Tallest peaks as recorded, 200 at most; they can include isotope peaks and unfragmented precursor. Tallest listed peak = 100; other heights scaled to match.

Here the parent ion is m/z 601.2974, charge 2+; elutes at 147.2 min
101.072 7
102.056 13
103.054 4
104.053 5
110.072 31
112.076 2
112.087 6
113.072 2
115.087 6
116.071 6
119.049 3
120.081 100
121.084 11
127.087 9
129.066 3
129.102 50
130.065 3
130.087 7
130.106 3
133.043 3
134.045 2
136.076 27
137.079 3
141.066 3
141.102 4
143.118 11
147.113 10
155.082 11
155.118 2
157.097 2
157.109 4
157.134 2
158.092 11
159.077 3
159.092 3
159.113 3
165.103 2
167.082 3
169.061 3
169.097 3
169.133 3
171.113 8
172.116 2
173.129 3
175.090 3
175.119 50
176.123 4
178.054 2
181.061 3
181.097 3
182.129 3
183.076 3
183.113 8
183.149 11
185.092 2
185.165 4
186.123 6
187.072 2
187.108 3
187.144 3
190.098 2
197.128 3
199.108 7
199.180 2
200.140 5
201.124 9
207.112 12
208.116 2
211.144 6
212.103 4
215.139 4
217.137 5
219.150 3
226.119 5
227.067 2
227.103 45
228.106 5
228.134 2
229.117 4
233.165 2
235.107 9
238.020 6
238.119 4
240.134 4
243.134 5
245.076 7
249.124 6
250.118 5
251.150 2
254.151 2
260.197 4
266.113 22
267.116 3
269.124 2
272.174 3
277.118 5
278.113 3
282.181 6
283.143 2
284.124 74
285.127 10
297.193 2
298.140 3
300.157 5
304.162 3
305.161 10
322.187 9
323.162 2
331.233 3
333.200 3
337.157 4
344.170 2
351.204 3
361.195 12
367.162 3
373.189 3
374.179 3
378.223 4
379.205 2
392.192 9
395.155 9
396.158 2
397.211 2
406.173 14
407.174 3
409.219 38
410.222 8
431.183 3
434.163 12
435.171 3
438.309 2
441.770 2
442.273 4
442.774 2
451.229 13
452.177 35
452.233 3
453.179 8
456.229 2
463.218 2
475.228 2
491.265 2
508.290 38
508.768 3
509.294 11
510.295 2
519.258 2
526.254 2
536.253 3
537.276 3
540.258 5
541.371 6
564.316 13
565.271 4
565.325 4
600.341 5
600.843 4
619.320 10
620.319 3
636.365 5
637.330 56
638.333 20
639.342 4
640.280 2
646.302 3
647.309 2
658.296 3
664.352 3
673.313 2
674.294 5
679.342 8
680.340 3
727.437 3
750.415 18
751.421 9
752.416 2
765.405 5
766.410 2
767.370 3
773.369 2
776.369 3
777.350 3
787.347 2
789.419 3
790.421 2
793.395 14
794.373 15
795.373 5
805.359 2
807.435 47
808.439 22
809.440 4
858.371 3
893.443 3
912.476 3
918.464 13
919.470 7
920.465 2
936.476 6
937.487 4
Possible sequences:
1. (pyro)-QGPEGLEVSFR	almost certain, 99%
Explained intensity: 60%
Protein's organism: Homo sapiens
What each peak is: 175.119 = y1+, 322.187 = y2+, 409.219 = y3+, 508.290 = y4+, 637.330 = y5+, 750.415 = y6+, 807.435 = y7+, 936.476 = y8+, 169.061 = b2+, 266.113 = b3+, 395.155 = b4+, 452.177 = b5+, 157.109 = y1-H2O+, 158.092 = y1-NH3+, 305.161 = y2-NH3+, 392.192 = y3-NH3+, 491.265 = y4-NH3+, 619.320 = y5-H2O+, 789.419 = y7-H2O+, 918.464 = y8-H2O+, 434.163 = b5-H2O+, 141.066 = a2+, 238.119 = a3+, 367.162 = a4+, 127.087 = int(GP-CO), 143.118 = int(GL-CO), 155.082 = int(GP), 159.077 = int(EG-CO), 159.113 = int(VS-CO), 169.097 = int(VS-H2O), 171.113 = int(GL), 187.072 = int(EG), 187.108 = int(VS), 199.108 = int(PE-CO), 201.124 = int(EV-CO), 207.112 = int(SF-CO), 215.139 = int(LE-CO), 227.103 = int(PE), 229.117 = int(EV), 235.107 = int(SF), 243.134 = int(LE), 284.124 = int(GPE), 300.157 = int(EGL), 397.211 = int(PEGL), 463.218 = int(EVSF), 526.254 = int(PEGLE), 101.072 = imm Q, 102.056 = imm E, 112.087 = imm R-NH3, 120.081 = imm F, 121.084 = imm F isotope, 172.116 = int(GL) isotope, 176.123 = y1+ isotope, 208.116 = int(SF-CO) isotope, 228.106 = int(PE) isotope, 267.116 = b3+ isotope, 285.127 = int(GPE) isotope, 396.158 = b4+ isotope, 410.222 = y3+ isotope, 453.179 = b5+ isotope, 509.294 = y4+ isotope, 510.295 = y4+ 2nd isotope, 620.319 = y5-H2O+ isotope, 638.333 = y5+ isotope, 639.342 = y5+ 2nd isotope, 751.421 = y6+ isotope, 790.421 = y7-H2O+ isotope, 808.439 = y7+ isotope, 809.440 = y7+ 2nd isotope, 919.470 = y8-H2O+ isotope, 937.487 = y8+ isotope

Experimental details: The sample was prepared from Homo sapiens. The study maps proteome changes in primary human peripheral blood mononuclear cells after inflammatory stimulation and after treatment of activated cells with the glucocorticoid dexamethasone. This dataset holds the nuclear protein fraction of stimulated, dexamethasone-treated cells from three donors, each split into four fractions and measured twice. Experimental condition: material: peripheral blood mononuclear cells; treatment: inflammatory stimulation plus dexamethasone; extract: nuclear proteins; method: Q Exactive LC-MS/MS. The protease here was trypsin. Acquired with HCD fragmentation.